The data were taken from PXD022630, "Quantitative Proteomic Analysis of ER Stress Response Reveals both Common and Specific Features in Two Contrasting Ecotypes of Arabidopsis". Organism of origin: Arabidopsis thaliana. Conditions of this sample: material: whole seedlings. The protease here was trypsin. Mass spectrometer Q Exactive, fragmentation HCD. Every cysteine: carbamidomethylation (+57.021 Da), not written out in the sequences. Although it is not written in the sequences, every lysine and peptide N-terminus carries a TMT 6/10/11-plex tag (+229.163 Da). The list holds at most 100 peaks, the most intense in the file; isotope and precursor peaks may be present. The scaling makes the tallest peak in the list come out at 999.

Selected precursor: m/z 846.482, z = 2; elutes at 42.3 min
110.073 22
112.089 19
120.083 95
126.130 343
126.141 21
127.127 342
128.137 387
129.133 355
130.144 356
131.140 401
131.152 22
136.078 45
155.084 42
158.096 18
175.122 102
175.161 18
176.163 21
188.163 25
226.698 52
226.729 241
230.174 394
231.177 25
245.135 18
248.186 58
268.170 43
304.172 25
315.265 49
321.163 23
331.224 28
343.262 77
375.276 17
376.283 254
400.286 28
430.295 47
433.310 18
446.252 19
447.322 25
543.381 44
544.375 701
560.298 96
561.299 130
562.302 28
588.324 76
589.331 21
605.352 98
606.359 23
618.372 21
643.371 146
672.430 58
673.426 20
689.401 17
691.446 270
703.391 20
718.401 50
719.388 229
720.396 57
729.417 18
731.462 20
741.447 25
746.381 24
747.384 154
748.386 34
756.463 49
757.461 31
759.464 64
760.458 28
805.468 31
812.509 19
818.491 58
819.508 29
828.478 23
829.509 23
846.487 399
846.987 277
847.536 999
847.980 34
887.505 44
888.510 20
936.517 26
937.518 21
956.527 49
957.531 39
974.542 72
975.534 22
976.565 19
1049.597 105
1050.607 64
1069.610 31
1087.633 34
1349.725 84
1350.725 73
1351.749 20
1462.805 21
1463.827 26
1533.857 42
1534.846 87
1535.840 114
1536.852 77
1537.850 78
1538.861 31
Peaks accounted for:
112.09  immonium R-NH3
126.13  reporter
127.13  reporter
128.14  reporter
129.13  reporter
130.14  reporter
131.14  reporter
131.15  reporter
136.08  immonium Y
158.10  y1-NH3
175.12  y1
230.17  whole tag
231.18  whole tag 13C
268.17  internal IPG
315.27  a1
321.16  y2-NH3
343.26  b1
400.29  b2
588.32  y5-NH3
589.33  y5-NH3 13C
605.35  y5
606.36  y5 13C
643.37  b5
756.46  b6
757.46  b6 13C
805.47  y7
846.49  parent(2+)
846.99  parent(2+) 13C
887.51  b7
888.51  b7 13C
936.52  y8
937.52  y8 13C
956.53  b8-H2O
957.53  b8-H2O 13C
974.54  b8
975.53  b8 13C
1049.60  y9
1050.61  y9 13C
1069.61  b9-H2O
1087.63  b9
1349.73  y13
1350.73  y13 13C
1351.75  y13 13C2
Top hit: LGGADLMSIPGLYR
ID confidence: 0.99
Modified residues: only the fixed ones
Formula: C73[13C]4H127N18[15N]O21S
Explained intensity: 50%
Backbone bonds with an ion: 8 of 13
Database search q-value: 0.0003